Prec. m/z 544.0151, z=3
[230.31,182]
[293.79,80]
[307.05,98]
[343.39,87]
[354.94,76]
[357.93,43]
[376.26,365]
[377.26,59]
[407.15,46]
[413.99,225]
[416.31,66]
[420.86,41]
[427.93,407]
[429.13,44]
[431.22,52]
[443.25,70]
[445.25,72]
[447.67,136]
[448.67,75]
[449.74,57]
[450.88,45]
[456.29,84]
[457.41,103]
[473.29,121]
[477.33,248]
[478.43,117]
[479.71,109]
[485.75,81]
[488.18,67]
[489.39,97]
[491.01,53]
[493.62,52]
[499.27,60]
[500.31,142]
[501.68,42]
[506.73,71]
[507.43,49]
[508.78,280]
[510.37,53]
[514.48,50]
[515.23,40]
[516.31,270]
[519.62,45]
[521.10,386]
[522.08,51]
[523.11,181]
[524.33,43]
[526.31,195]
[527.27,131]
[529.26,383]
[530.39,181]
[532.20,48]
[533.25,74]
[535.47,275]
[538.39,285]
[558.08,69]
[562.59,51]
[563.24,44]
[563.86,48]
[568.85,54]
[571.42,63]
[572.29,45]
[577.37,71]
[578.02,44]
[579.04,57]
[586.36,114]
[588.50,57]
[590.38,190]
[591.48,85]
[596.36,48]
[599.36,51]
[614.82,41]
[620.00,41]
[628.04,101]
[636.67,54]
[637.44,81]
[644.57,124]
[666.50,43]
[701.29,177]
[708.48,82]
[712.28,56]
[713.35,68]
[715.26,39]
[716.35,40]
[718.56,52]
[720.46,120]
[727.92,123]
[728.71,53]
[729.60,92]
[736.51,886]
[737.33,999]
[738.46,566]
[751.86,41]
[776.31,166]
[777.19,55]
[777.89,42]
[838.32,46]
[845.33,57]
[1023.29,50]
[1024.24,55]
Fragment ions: 376.26 = y1 +K(tmt); 477.33 = y2 +T; 590.38 = y3 +L; 776.31 = y5 +GE; 644.57 = y9(2+); 343.39 = b1 +(tmt)-L; 307.05 = b3(2+) +LR; 427.93 = b5(2+) +LE; 521.10 = b7(2+) +GE; 628.04 = b9(2+) +LT; 708.48 = b4-NH3; 456.29 = b2 or b6(2+); 538.39 = prec-H2O(3+); 377.26 = y1 isotope; 591.48 = y3 isotope; 777.19 = y5 isotope
Ranked matches:
  (tmt)-LLRLEGELTK(tmt) [0.99]
Elemental formula: C68[13C]8H134N16[15N]2O20
Monoisotopic mass: 1629.0231 Da
Precursor mass error: +0.2 ppm
Intensity explained: 23%
Backbone bonds with an ion: 6 of 9
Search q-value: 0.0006
From protein: Spliceosome associated factor 3, U4/U6 recycling protein (SART3, Q15020)
Taxon: Homo sapiens
Precursor neutral mass: 1629.023 Da
Order not fixed by the main ion series: L2-R3, L4-E5, G6-E7

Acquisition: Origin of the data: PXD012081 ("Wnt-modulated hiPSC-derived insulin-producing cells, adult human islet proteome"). Biological source: Homo sapiens. The sample: run type: fraction series; material: hiPSC-derived pancreatic endocrine cells and adult pancreatic islets (mixed in TMT pool); extract: basic pH reversed-phase peptide fraction. Cleavage enzyme: trypsin. Spectra were acquired by CID fragmentation; the instrument was Orbitrap Fusion. Fragment m/z values are accurate only to about 0.5.